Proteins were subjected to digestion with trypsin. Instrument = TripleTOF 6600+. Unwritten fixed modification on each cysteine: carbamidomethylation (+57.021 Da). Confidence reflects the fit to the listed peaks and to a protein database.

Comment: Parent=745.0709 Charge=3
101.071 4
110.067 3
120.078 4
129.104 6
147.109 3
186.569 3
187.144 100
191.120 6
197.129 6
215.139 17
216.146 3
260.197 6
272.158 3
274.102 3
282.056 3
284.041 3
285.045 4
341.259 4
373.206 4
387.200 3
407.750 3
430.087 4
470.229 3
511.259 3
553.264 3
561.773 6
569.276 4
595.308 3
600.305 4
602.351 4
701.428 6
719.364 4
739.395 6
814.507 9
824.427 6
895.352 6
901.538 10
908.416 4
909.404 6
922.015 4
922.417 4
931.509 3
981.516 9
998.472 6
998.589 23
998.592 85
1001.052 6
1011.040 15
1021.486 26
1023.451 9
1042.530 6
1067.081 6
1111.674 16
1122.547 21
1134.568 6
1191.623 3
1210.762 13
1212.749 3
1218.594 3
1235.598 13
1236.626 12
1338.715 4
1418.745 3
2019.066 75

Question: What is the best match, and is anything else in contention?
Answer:
1. TLGTDYDEKVLPSIVNEVLK 0.99

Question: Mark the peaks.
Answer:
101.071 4 ?
110.067 3 ?
120.078 4 ?
129.104 6 y1-H2O
147.109 3 ?
186.569 3 ?
187.144 100 a2
191.120 6 ?
197.129 6 b2-H2O
215.139 17 b2
216.146 3 ?
260.197 6 y2
272.158 3 b3
274.102 3 internal GTD
282.056 3 ?
284.041 3 ?
285.045 4 ?
341.259 4 ?
373.206 4 b4
387.200 3 ?
407.750 3 y7++
430.087 4 ?
470.229 3 b5-H2O
511.259 3 ?
553.264 3 b10-NH3++
561.773 6 b10++
569.276 4 ?
595.308 3 ?
600.305 4 ?
602.351 4 y5
701.428 6 y6
719.364 4 ?
739.395 6 parent-NH3+++
814.507 9 y7
824.427 6 ?
895.352 6 b8
901.538 10 y8
908.416 4 ?
909.404 6 ?
922.015 4 ?
922.417 4 ?
931.509 3 ?
981.516 9 y17++
998.472 6 ?
998.589 23 y9
998.592 85 ?
1001.052 6 ?
1011.040 15 ?
1021.486 26 ?
1023.451 9 b9
1042.530 6 ?
1067.081 6 ?
1111.674 16 y10
1122.547 21 b10
1134.568 6 ?
1191.623 3 ?
1210.762 13 y11
1212.749 3 ?
1218.594 3 b11-NH3
1235.598 13 b11
1236.626 12 ?
1338.715 4 ?
1418.745 3 ?
2019.066 75 y18

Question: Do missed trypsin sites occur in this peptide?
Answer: Number missed: 1, directly after K9.

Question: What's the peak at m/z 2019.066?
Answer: Ion y18 is the peak at m/z 2019.066: the last 18 residues (GTDYDEKVLPSIVNEVLK), charge 1+.

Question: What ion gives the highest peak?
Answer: The signal at m/z 187.144 corresponds to a2, namely the first 2 residues (TL), charge 1+, minus CO.